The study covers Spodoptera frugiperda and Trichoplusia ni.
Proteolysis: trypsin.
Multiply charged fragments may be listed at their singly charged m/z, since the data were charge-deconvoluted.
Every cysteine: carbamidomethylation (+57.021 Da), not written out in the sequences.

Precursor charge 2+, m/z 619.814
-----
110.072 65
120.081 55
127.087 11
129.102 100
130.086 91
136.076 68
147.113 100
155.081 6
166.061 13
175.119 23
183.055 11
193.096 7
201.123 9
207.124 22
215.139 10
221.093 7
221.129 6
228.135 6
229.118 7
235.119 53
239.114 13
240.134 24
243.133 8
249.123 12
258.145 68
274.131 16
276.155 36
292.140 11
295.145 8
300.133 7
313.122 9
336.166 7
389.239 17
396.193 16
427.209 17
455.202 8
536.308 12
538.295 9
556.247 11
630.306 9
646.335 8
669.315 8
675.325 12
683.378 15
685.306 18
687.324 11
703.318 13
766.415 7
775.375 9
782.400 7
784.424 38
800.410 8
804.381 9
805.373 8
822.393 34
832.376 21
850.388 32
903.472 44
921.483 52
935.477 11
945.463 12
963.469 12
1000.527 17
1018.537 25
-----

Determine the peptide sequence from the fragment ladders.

The uncharged mass of the precursor at m/z 619.814 (2+) is 1237.613 Da.

y ladder from the C-terminus, baseline water + proton = 19.018:
y1 147.113: +128.095 = K
y2 276.155: +129.042 = E
y3 389.239: +113.084 = L/I
y4 536.308: +147.069 = F
y5 683.378: +147.070 = F
y6 784.424: +101.046 = T
y7 921.483: +137.059 = H
y8 1018.537: +97.054 = P
From the end of the y ladder to the whole peptide (MH+): 220.08 = possibly G + Y (order not shown)

Series: b; read from: N-terminus; start: a proton (1.007):
b2 221.093: +220.086 = possibly G + Y (order not shown)
b4 455.202: +234.109 = possibly A + Y, or F + S, or H + P (order not shown)
b5 556.247: +101.045 = T
b6 703.318: +147.071 = F
b7 850.388: +147.070 = F
b8 963.469: +113.081 = L/I
Step from the final b ion to the whole peptide (MH+ - H2O): 257.14 = possibly E + K, or R + T (order not shown)

What the steps support is [220.086 Da]PHTFFLEK; they leave the rest open. Leu and Ile weigh the same, so both are written L.

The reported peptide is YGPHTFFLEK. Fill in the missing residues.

The gap of 220.086 is YG, calculated 220.085.
Its calculated mass is 1237.613 Da, and the precursor gives 1237.613.

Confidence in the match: 98%
Ion assignments: 147.113 (y1) | 276.155 (y2) | 389.239 (y3) | 536.308 (y4) | 683.378 (y5) | 784.424 (y6) | 921.483 (y7) | 1018.537 (y8) | 221.093 (b2) | 455.202 (b4) | 556.247 (b5) | 703.318 (b6) | 850.388 (b7) | 963.469 (b8) | 129.102 (y1-H2O) | 130.086 (y1-NH3) | 258.145 (y2-H2O) | 766.415 (y6-H2O) | 903.472 (y7-H2O) | 1000.527 (y8-H2O) | 300.133 (b3-H2O) | 685.306 (b6-H2O) | 832.376 (b7-H2O) | 945.463 (b8-H2O) | 193.096 (a2) | 427.209 (a4) | 675.325 (a6) | 822.393 (a7) | 935.477 (a8) | 127.087 (internal GP-CO) | 155.081 (internal GP) | 207.124 (internal PH-CO) | 215.139 (internal LE-CO) | 221.129 (internal TF-CO) | 235.119 (internal PH) | 239.114 (internal HT) | 243.133 (internal LE) | 249.123 (internal TF) | 292.140 (internal GPH) | 295.145 (internal FF) | 336.166 (internal PHT) | 396.193 (internal TFF) | 630.306 (internal PHTFF) | 110.072 (imm. H) | 120.081 (imm. F) | 136.076 (imm. Y)